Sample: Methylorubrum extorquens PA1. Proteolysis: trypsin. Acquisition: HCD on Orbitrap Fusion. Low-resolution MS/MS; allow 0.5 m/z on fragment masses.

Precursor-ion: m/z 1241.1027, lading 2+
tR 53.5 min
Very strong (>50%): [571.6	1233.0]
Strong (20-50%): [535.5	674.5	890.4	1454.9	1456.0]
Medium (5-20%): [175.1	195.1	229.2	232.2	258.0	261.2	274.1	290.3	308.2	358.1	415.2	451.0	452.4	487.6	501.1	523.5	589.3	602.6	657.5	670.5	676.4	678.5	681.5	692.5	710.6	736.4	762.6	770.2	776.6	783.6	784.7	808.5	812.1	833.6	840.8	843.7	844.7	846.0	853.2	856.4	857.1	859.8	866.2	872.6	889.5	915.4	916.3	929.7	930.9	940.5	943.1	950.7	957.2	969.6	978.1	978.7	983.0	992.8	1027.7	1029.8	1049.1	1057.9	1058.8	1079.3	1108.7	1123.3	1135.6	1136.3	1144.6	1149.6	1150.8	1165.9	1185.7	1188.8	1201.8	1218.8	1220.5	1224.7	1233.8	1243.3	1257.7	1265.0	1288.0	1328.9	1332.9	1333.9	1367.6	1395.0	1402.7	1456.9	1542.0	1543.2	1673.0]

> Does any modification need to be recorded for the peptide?
Negative.

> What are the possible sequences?
HGLSQTGQMSPATQAAMNVPAEVR
Confidence: 99%

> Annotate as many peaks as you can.
y5+ (571.6) | y14+ (1454.9) | b9+ (940.5) | b3+ (308.2) | b3-H2O+ (290.3) | y9-NH3+ (969.6) | b7+ (681.5) | y1+ (175.1) | b10+ (1027.7) | b2+ (195.1) | y11+ (1185.7) | y18++ (929.7) | y6+ (670.5) | y15-H2O++ (762.6) | b5+ (523.5) | y16+ (1673.0) | y15+ (1542.0)

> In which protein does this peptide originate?
L,D-transpeptidase family protein (KEC54_08040, A0A1P8QIM4), residues 139 to 162.

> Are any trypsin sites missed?
None.